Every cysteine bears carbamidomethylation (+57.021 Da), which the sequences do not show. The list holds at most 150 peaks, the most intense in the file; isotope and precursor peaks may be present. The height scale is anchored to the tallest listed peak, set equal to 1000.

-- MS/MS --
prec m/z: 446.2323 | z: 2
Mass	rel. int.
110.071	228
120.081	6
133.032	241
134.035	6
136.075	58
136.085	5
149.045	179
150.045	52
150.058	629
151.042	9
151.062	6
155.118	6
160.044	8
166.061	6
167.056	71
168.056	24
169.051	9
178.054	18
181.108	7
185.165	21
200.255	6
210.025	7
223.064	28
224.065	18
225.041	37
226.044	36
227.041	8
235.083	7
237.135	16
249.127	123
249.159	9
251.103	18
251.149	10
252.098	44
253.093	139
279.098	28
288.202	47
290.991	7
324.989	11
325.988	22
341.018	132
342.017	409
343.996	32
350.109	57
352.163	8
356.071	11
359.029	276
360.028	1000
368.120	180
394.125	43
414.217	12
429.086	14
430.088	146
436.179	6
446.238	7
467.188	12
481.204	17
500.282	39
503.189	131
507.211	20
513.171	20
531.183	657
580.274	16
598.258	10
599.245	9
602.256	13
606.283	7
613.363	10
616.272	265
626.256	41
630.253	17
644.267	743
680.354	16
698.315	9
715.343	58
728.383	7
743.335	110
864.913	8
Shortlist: unknown
Measured neutral mass: 890.450 Da

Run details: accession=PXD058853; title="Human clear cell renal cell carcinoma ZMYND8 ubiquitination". The material is from Homo sapiens. Sample details: strain: HEK293T; material: cell lysate immunoprecipitate; genotype: overexpression of tagged ZMYND8, ubiquitin and SPOP. The digest was prepared with trypsin. The mass spectrometer used for acquisition was LTQ Orbitrap Elite. Peaks come from MaxQuant's processed lists, in which most multiply charged fragments are given as 1+.